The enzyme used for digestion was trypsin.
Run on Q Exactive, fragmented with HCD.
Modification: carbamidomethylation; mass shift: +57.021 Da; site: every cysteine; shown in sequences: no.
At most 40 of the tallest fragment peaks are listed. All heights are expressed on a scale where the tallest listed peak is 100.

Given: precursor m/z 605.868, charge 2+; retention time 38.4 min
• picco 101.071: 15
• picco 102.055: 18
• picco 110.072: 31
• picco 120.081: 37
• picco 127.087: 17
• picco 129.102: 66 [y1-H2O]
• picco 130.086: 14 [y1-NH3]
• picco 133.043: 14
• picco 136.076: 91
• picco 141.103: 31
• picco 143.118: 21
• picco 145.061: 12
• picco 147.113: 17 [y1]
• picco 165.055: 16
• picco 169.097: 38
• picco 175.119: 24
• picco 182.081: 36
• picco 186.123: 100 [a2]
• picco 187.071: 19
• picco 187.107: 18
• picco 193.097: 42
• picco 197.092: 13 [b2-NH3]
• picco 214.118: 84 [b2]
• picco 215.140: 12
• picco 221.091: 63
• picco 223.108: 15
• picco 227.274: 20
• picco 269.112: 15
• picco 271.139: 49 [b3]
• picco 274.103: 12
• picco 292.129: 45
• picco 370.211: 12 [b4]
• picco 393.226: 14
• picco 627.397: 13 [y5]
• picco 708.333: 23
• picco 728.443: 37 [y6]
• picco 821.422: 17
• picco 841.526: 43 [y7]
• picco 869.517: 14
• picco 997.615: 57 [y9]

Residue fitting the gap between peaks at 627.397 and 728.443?
A residue mass of 101.048, that of threonine (T), matches the observed gap of 101.046.

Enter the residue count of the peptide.
The peptide has 11 residues.

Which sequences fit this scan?
NVGVITLNRPK
Confidence: almost certain

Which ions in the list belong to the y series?
y1, y5, y6, y7 and y9.